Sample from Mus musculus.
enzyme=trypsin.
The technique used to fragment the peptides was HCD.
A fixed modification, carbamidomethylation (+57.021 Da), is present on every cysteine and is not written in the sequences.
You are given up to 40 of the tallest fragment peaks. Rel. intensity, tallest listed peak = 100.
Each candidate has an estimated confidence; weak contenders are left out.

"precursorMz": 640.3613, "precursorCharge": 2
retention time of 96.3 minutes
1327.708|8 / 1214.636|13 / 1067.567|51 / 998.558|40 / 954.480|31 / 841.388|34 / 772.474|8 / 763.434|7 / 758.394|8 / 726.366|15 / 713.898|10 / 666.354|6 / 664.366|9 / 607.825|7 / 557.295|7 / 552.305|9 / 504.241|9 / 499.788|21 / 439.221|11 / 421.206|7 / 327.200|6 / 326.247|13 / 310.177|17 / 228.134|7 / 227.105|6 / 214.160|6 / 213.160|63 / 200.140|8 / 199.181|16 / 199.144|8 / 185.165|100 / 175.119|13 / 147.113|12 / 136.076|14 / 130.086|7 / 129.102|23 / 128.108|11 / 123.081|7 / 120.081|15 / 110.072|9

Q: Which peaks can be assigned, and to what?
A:
* 129.102 = y1-H2O
* 130.086 = y1-NH3
* 136.076 = imm(Y)
* 147.113 = y1
* 185.165 = a2
* 213.160 = b2
* 214.160 = b2 13C
* 310.177 = y2
* 326.247 = b3
* 421.206 = y7^2
* 439.221 = y3
* 552.305 = y4
* 726.366 = y6
* 841.388 = y7
* 954.480 = y8
* 1067.567 = y9

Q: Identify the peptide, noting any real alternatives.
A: {"IVLLDSSLEYK": "99%"}

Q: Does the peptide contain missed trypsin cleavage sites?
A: None present.

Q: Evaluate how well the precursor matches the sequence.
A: The calculated m/z comes out at 640.3608, for an error of +0.7 ppm.

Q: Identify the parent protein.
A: T-complex protein 1 subunit gamma (Cct3, P80318), residues 238 to 248.